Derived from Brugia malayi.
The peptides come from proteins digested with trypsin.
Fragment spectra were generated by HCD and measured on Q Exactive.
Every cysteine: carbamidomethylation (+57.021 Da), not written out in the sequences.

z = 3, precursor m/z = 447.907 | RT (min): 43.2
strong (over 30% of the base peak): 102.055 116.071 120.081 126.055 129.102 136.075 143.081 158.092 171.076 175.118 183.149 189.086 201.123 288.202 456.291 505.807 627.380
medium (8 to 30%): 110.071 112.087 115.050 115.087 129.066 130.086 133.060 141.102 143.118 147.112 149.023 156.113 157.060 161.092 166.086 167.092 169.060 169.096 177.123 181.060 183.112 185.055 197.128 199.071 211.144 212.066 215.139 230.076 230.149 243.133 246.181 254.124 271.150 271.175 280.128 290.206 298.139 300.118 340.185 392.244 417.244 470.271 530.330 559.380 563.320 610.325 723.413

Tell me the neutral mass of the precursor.
1340.699 Da, the result of (m/z minus 1.00728) times 3.

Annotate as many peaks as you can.
y1 +R (175.118), y2 +L (288.202), y3 +E (417.244), y4 +I (530.330), y5 +P (627.380), y6(2+) +R (392.244), y8(2+) +LN (505.807), y9(2+) +D (563.320), y1-NH3 (158.092), y2-NH3 (271.175), b2-H2O (199.071), a1 (102.055), a2 (189.086), internal PIE (340.185), imm(R-NH3) (112.087)

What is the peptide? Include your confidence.
ESDLNRPIELR [0.90]